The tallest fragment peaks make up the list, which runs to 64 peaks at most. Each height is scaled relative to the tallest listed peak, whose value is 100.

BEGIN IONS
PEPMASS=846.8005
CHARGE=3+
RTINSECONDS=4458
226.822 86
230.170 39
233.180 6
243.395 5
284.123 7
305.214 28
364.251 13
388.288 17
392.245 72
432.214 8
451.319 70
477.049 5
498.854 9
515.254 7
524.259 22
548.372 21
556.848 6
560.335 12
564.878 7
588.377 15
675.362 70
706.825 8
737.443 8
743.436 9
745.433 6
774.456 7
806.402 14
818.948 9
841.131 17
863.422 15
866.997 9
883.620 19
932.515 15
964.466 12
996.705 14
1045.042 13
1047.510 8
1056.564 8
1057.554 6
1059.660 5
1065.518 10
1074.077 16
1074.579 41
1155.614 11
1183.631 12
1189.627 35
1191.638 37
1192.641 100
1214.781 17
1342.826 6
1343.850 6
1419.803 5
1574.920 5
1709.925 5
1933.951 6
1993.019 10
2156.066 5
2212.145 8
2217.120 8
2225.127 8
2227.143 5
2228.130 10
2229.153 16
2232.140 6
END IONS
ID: (+304.21)-SPADMGTTMQSMLK(+304.21)K(+304.21) 99%
Modifications: a TMTpro tag on the N-terminus, a TMTpro tag on K14 and a TMTpro tag on K15 | Mass error: -1.6 ppm | Backbone bonds with an ion: 12 of 14 | From protein: Succinate--CoA ligase [ADP-forming] subunit alpha (sucD, Q6MGW0) | Protein positions: 276-290 | Taxon: Bdellovibrio bacteriovorus | Precursor neutral mass: 2537.380 Da | Residues the ladder does not order: P2-A3, S11-M12
Fragment matches:
int(PAD) 284.12
tag ion 305.21
a1 364.25
b1 392.25
y1 451.32
y3^2 498.85
b3 560.34
b4 675.36
y7^2 737.44
b5 806.40
parent-NH3^3 841.13
b6 863.42
y10^2 867.00
y2 883.62
y11^2 932.52
b7 964.47
y3 996.71
b8-H2O 1047.51
b8 1065.52
y14^2 1074.08
y5 1214.78
y6 1342.83
y8 1574.92

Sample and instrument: The sample analysed here came from Bdellovibrio bacteriovorus HD100. Recorded for this sample: strain: HD100 and K-12 MG1655; material: cell pellet; genotype: wild type; medium: Ca/HEPES buffer. The peptides result from digestion with trypsin. These spectra were measured on Orbitrap Fusion Lumos.